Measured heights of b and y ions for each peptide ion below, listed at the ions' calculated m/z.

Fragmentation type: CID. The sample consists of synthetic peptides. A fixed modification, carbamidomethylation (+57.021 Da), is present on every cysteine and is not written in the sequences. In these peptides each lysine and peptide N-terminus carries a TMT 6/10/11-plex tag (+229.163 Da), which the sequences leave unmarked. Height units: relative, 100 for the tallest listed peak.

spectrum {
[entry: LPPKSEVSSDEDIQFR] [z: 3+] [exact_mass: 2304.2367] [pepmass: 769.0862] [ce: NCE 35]
343.254 | 15.0 "b1"
447.812 | 2.0 "b4²⁺"
491.328 | 1.0 "b5²⁺"
555.850 | 9.0 "b6²⁺"
563.330 | 27.0 "y4"
605.384 | 5.0 "b7²⁺"
648.900 | 3.0 "b8²⁺"
678.357 | 4.0 "y5"
692.416 | 1.0 "b9²⁺"
749.930 | 18.0 "b10²⁺"
807.400 | 10.0 "y6"
814.451 | 4.0 "b11²⁺"
871.964 | 43.0 "b12²⁺"
884.949 | 5.0 "y13²⁺"
922.427 | 1.0 "y7"
928.506 | 4.0 "b13²⁺"
933.476 | 7.0 "y14²⁺"
982.002 | 100.0 "y15²⁺"
992.536 | 5.0 "b14²⁺"
1009.458 | 2.0 "y8"
1066.070 | 5.0 "b15²⁺"
1096.491 | 5.0 "y9"
1195.559 | 3.0 "y10"
1411.634 | 1.0 "y12"
}

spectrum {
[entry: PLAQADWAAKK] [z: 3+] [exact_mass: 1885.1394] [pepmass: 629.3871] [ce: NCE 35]
367.270 | 1.0 "y2²⁺"
376.276 | 10.0 "y1"
402.789 | 5.0 "y3²⁺"
438.308 | 4.0 "y4²⁺"
440.307 | 5.0 "b2"
511.344 | 5.0 "b3"
531.347 | 100.0 "y5²⁺"
588.861 | 3.0 "y6²⁺"
639.403 | 4.0 "b4"
688.409 | 7.0 "y8²⁺"
710.440 | 3.0 "b5"
723.927 | 11.0 "y9²⁺"
733.534 | 4.0 "y2"
755.943 | 9.0 "b10²⁺"
780.469 | 5.0 "y10²⁺"
804.571 | 4.0 "y3"
825.467 | 40.0 "b6"
875.608 | 2.0 "y4"
1011.546 | 1.0 "b7"
1061.687 | 2.0 "y5"
1082.583 | 2.0 "b8"
1176.714 | 1.0 "y6"
}

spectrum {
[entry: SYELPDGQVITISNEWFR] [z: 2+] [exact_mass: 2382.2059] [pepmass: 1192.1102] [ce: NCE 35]
480.266 | 10.0 "b2"
508.267 | 6.0 "y3"
609.308 | 69.0 "b3"
637.309 | 2.0 "y4"
722.392 | 51.0 "b4"
751.352 | 3.0 "y5"
819.445 | 3.0 "b5"
831.418 | 1.0 "y14²⁺"
838.384 | 23.0 "y6"
934.472 | 76.0 "b6"
951.468 | 9.0 "y7"
952.481 | 4.0 "y16²⁺"
991.493 | 4.0 "b7"
1052.516 | 28.0 "y8"
1119.552 | 15.0 "b8"
1165.600 | 14.0 "y9"
1218.620 | 14.0 "b9"
1264.668 | 11.0 "y10"
1331.704 | 17.0 "b10"
1392.727 | 3.0 "y11"
1432.752 | 12.0 "b11"
1449.749 | 100.0 "y12"
1545.836 | 6.0 "b12"
1564.775 | 5.0 "y13"
1632.868 | 2.0 "b13"
1661.828 | 67.0 "y14"
1746.911 | 1.0 "b14"
1774.912 | 14.0 "y15"
1875.954 | 3.0 "b15"
1903.955 | 3.0 "y16"
}

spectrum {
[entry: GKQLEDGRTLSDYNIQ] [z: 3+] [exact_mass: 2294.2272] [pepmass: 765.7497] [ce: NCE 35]
386.758 | 1.4 "b3²⁺"
443.300 | 2.9 "b4²⁺"
507.821 | 7.2 "b5²⁺"
555.283 | 1.4 "y9²⁺"
565.335 | 37.7 "b6²⁺"
641.307 | 8.7 "y11²⁺"
671.896 | 2.9 "b8²⁺"
722.420 | 1.4 "b9²⁺"
778.962 | 2.9 "b10²⁺"
822.478 | 2.9 "b11²⁺"
879.991 | 30.4 "b12²⁺"
961.523 | 7.2 "b13²⁺"
1005.029 | 2.9 "y15²⁺"
1018.544 | 100.0 "b14²⁺"
1075.086 | 29.0 "b15²⁺"
1129.662 | 4.3 "b6"
1166.580 | 10.1 "y10"
}

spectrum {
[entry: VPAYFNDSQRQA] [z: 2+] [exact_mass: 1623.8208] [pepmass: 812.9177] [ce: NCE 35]
329.239 | 31.0 "b1"
374.215 | 1.0 "y3"
497.328 | 3.0 "b3"
502.273 | 1.0 "y4"
589.305 | 49.0 "y5"
648.802 | 7.0 "y11²⁺"
660.392 | 8.0 "b4"
704.332 | 23.0 "y6"
768.394 | 13.0 "b11²⁺"
818.375 | 3.0 "y7"
921.503 | 3.0 "b6"
965.444 | 8.0 "y8"
1036.530 | 40.0 "b7"
1123.562 | 3.0 "b8"
1128.507 | 7.0 "y9"
1199.544 | 2.0 "y10"
1251.621 | 3.0 "b9"
1296.597 | 100.0 "y11"
}

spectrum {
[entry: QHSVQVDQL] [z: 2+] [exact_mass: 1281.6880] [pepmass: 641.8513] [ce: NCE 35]
260.160 | 3.0 "y2"
341.198 | 1.0 "b4²⁺"
358.229 | 4.0 "b1"
375.187 | 5.0 "y3"
405.227 | 13.0 "b5²⁺"
454.761 | 19.0 "b6²⁺"
474.256 | 3.0 "y4"
495.288 | 6.0 "b2"
512.275 | 42.0 "b7²⁺"
576.304 | 100.0 "b8²⁺"
582.320 | 4.0 "b3"
602.314 | 9.0 "y5"
681.388 | 19.0 "b4"
701.383 | 1.0 "y6"
788.415 | 1.0 "y7"
809.447 | 16.0 "b5"
908.515 | 21.0 "b6"
925.474 | 1.0 "y8"
1023.542 | 17.0 "b7"
}

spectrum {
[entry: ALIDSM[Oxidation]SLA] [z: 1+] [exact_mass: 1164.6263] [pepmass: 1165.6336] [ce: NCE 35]
414.291 | 14.0 "b2"
527.375 | 22.0 "b3"
642.402 | 100.0 "b4"
729.434 | 23.0 "b5"
865.434 | 2.0 "y8"
876.470 | 16.0 "b6"
963.502 | 27.0 "b7"
1076.586 | 59.0 "b8"
}

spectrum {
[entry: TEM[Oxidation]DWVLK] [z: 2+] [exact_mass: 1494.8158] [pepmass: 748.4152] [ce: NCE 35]
376.276 | 50.0 "y1"
445.271 | 10.0 "y5²⁺"
460.260 | 30.0 "b2"
489.360 | 40.0 "y2"
588.428 | 20.0 "y3"
722.323 | 90.0 "b4"
774.508 | 100.0 "y4"
889.534 | 10.0 "y5"
1007.471 | 40.0 "b6"
1036.570 | 20.0 "y6"
1120.555 | 30.0 "b7"
1165.612 | 10.0 "y7"
}